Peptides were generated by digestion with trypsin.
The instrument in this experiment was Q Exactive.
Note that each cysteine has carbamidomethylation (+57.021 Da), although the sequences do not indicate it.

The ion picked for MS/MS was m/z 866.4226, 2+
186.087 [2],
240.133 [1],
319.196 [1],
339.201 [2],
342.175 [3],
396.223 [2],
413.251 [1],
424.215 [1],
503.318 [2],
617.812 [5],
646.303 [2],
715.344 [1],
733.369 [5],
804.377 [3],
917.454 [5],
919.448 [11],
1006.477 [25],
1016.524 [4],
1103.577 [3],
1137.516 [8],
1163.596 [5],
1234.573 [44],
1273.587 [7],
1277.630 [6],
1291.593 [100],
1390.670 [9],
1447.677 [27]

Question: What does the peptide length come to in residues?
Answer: A total of 17 residues.

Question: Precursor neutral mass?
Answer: Multiplying (m/z − 1.00728) by 2 gives a neutral mass of 1730.831 Da.

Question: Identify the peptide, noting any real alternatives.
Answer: GQVGVGPMSWDDALATK [99%]

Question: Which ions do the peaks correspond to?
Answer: 186.087: b2 | 319.196: y3 | 342.175: b4 | 424.215: b5-NH3 | 503.318: y5 | 646.303: y12++ | 715.344: y14-H2O++ | 733.369: y7 | 919.448: y8 | 1006.477: y9 | 1137.516: y10 | 1234.573: y11 | 1273.587: y12-H2O | 1291.593: y12 | 1390.670: y13 | 1447.677: y14